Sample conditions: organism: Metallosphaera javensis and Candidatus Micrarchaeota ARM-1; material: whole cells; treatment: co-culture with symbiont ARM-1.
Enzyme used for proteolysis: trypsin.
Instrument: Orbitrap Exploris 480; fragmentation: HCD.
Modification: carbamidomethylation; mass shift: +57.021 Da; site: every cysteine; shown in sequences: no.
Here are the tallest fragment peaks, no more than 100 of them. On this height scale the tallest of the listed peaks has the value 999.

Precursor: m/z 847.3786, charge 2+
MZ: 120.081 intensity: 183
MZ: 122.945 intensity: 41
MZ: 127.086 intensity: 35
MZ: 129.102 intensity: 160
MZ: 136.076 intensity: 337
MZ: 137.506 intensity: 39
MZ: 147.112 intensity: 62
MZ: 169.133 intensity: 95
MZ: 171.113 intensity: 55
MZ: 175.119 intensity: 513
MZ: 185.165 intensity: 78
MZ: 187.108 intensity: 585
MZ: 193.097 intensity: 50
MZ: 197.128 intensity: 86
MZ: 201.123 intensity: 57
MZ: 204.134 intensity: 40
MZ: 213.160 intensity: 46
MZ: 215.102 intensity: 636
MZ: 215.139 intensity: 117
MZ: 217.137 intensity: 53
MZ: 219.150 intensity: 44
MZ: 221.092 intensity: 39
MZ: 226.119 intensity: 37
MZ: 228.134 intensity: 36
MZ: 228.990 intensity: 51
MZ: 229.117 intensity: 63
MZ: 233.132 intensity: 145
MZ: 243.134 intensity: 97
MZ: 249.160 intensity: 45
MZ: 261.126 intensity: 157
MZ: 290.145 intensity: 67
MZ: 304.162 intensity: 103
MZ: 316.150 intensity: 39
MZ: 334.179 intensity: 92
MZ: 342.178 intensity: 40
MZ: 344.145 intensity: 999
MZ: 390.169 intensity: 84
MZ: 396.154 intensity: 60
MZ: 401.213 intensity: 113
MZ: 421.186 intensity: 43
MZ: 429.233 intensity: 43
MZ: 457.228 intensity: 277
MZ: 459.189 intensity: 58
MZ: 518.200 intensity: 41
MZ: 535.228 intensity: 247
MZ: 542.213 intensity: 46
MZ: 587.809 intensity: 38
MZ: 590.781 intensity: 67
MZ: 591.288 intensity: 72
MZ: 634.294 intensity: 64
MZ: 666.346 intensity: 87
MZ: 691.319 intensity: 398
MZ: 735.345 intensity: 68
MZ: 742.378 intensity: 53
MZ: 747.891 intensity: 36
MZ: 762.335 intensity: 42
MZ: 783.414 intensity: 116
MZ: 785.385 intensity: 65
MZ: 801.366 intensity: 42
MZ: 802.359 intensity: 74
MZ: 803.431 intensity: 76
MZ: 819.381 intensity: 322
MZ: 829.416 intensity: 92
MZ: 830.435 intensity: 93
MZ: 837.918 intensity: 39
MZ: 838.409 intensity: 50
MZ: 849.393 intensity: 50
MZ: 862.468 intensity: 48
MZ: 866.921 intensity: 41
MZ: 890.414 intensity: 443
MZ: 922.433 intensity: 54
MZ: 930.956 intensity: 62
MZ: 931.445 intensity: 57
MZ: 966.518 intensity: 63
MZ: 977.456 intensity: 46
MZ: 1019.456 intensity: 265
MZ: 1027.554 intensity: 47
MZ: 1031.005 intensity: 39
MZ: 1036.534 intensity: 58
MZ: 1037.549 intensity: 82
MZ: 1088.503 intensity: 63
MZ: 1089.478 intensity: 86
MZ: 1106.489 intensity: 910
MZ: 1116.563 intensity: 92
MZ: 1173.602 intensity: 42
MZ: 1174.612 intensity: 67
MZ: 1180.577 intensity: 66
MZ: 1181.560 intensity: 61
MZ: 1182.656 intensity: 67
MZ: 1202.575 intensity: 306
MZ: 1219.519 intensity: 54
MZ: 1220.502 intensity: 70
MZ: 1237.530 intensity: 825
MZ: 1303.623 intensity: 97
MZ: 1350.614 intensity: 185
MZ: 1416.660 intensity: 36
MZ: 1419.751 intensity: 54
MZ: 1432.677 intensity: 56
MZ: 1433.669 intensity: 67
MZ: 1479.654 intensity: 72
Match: DVEIMSEAQGVNMDR [0.99]
Modified residues: none | Bond coverage: 13 of 14 | Stretches of unproven order: D1-V2
Ion assignments: {"175.119": "y_1+", "187.108": "a_2+", "201.123": "int. VE-CO", "215.102": "b_2+", "215.139": "int. EI-CO", "229.117": "int. VE", "243.134": "int. EI", "290.145": "y_2+", "316.150": "a_3+", "344.145": "b_3+", "421.186": "y_3+", "429.233": "a_4+", "457.228": "b_4+", "518.200": "y_4-NH3+", "535.228": "y_4+", "634.294": "y_5+", "691.319": "y_6+", "801.366": "y_7-H2O+", "819.381": "y_7+", "890.414": "y_8+", "1019.456": "y_9+", "1106.489": "y_10+", "1219.519": "y_11-H2O+", "1220.502": "y_11-NH3+", "1237.530": "y_11+", "1350.614": "y_12+", "1479.654": "y_13+"}